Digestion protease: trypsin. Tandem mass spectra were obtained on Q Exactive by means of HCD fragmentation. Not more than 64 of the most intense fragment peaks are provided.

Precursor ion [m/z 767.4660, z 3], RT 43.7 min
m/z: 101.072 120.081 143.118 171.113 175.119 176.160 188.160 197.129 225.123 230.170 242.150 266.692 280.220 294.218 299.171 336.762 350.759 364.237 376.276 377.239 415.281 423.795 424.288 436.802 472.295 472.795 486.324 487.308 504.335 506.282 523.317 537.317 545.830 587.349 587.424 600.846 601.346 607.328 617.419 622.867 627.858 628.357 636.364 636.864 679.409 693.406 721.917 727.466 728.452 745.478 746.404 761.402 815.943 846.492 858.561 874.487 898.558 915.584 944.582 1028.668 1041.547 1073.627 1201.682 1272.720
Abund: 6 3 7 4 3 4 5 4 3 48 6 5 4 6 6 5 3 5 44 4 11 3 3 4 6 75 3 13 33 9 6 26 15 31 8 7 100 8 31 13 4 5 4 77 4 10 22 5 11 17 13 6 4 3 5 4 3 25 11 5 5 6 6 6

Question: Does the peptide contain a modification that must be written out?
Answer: Yes, it is modified: a TMT 6/10/11-plex tag on the N-terminus, a TMT 6/10/11-plex tag on K1 and a TMT 6/10/11-plex tag on K14.

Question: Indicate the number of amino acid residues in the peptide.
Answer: 14 residues long.

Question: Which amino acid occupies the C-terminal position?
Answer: Lysine, i.e. K.

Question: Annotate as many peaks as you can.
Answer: 376.276 is y1, 504.335 is y2, 617.419 is y3, 745.478 is y4, 858.561 is y5, 915.584 is y6, 1028.668 is y7, 587.424 is b1, 294.218 is b1(2+), 350.759 is b2(2+), 415.281 is b3(2+), 944.582 is b4, 472.795 is b4(2+), 1073.627 is b5, 537.317 is b5(2+), 1201.682 is b6, 601.346 is b6(2+), 1272.720 is b7, 636.864 is b7(2+), 693.406 is b8(2+), 721.917 is b9(2+), 486.324 is y2-H2O, 487.308 is y2-NH3, 727.466 is y4-H2O, 728.452 is y4-NH3, 898.558 is y6-NH3, 627.858 is b7-H2O(2+), 628.357 is b7-NH3(2+), 143.118 is internal IG-CO, 171.113 is internal IG, 242.150 is internal IQ, 299.171 is internal GIQ, 101.072 is immonium Q, 230.170 is intact tag

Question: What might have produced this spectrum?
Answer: (tmt)-K(tmt)IEDEQAIGIQLQK(tmt)
Reliability: 0.99

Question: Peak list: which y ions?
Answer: y1, y2, y3, y4, y5, y6 and y7.